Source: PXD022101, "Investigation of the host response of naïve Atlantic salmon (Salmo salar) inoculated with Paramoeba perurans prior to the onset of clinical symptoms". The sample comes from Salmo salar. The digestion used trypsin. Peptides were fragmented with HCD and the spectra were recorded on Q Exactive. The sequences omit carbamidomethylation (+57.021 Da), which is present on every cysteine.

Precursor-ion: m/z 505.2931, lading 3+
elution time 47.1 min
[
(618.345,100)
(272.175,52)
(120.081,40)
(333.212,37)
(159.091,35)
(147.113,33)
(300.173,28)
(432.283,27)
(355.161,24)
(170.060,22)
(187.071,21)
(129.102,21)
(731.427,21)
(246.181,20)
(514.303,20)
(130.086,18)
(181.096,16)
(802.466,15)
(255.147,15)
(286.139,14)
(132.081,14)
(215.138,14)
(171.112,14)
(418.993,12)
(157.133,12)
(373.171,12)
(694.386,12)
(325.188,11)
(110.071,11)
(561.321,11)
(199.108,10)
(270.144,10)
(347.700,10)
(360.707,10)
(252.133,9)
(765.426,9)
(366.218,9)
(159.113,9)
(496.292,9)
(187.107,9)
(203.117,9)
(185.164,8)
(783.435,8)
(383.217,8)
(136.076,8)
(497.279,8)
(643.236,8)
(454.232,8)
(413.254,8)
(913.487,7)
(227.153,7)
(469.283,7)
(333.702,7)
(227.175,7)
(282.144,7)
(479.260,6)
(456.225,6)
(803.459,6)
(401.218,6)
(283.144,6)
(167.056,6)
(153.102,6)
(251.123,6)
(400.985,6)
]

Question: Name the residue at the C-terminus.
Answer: K, lysine.

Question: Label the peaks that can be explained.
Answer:
618.345 → y(6)
272.175 → a(2)
333.212 → y(3)
159.091 → imm W
147.113 → y(1)
300.173 → b(2)
432.283 → y(4)
187.071 → GE internal
129.102 → y(1)-H2O
731.427 → y(7)
246.181 → y(2)
514.303 → b(4)
130.086 → y(1)-NH3
181.096 → TP-H2O internal
802.466 → y(8)
286.139 → GEV internal
215.138 → LT internal
171.112 → LG internal
373.171 → GEVS internal
694.386 → b(6)-H2O
561.321 → y(5)
199.108 → TP internal
270.144 → PTA internal
252.133 → PTA-H2O internal
765.426 → b(7)-H2O
366.218 → y(7)^2+
159.113 → VS-CO internal
496.292 → b(4)-H2O
187.107 → VS internal
783.435 → b(7)
413.254 → b(3)
227.175 → IL internal

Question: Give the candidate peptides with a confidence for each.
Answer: WILTPTALGEVSVK
How sure: 0.99
Competing matches: -

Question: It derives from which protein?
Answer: Alpha-2-macroglobulin (LOC106580937, A0ABM3DLD8), residues 885 to 898 (other genes whose proteins hold it: 2).

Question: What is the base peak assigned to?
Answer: What appears at m/z 618.345 is y(6), namely the last 6 residues (GEVSVK), charge 1+.

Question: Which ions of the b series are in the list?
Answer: b2, b3, b4 and b7.